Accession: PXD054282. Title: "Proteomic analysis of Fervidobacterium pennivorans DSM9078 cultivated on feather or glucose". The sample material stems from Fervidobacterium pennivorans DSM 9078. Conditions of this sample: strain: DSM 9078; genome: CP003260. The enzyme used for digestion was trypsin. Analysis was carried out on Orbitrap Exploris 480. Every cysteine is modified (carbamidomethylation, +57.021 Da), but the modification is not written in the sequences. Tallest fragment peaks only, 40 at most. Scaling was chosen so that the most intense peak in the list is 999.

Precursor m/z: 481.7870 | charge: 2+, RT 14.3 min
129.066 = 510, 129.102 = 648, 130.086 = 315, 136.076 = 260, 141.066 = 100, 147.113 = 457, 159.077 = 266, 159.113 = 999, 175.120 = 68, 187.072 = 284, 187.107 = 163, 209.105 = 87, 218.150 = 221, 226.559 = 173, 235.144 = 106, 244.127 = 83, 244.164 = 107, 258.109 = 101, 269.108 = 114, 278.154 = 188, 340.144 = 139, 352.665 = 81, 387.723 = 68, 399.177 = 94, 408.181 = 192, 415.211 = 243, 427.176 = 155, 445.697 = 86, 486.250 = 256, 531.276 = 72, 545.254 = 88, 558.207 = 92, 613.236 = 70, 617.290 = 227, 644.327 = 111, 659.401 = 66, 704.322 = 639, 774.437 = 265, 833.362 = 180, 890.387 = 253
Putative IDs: {"DAYKKLPK": 0.85, "other": 0.15}
Matched intensity: 27%; Backbone bonds with an ion: 3 of 7; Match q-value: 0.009; Protein match: PDZ domain-containing protein (Ferpe_0387, H9UAI4); Observed mass: 961.559 Da
Fragment assignments: y1 at 147.113, y2 at 244.164, b2 at 187.072, y1-18 at 129.102, y1-17 at 130.086, a2 at 159.077, imm. Y at 136.076